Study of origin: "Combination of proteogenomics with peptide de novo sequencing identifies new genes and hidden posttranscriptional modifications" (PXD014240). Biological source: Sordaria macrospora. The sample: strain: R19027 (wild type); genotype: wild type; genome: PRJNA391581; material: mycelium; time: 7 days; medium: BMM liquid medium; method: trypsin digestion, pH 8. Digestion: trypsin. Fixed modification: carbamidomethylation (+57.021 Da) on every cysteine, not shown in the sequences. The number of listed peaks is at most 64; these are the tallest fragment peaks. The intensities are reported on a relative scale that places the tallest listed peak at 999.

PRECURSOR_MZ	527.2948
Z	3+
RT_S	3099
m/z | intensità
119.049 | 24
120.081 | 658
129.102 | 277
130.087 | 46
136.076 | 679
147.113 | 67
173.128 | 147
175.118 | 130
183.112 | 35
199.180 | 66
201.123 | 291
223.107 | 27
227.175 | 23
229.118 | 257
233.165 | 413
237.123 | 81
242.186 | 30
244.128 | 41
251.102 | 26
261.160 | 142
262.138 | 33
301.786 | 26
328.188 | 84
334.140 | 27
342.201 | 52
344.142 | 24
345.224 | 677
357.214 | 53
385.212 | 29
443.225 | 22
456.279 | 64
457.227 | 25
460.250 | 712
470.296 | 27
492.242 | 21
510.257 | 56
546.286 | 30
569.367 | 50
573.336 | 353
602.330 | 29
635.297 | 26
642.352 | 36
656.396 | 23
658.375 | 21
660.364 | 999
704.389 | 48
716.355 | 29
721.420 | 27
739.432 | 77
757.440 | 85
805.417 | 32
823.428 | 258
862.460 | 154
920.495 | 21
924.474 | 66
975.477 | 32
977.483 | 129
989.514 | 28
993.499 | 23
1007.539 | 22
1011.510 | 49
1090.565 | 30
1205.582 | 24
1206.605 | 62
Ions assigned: y1 at 175.118, y3 at 345.224, y4 at 460.250, y5 at 573.336, y6 at 660.364, y7 at 823.428, y8 at 924.474, y9 at 1011.510, b2 at 242.186, b3 at 357.214, b4 at 470.296, b5 at 569.367, b6 at 656.396, b7 at 757.440, b8 at 920.495, b9 at 1007.539, y4-NH3 at 443.225, y6-H2O at 642.352, y7-H2O at 805.417, y9-H2O at 993.499, b7-H2O at 739.432, internal-SI-CO at 173.128, internal-SI-H2O at 183.112, internal-SI at 201.123, internal-YS-CO at 223.107, internal-DL at 229.118, internal-KD at 244.128, internal-YS at 251.102, internal-DLV at 328.188, internal-KDLV at 456.279, imm. Y at 136.076
Likeliest peptide: IKDLVSTYSIDGLR - 0.99
Formula: C70H118N18O23; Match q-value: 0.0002; Organism: Sordaria macrospora; Precursor neutral mass: 1578.863 Da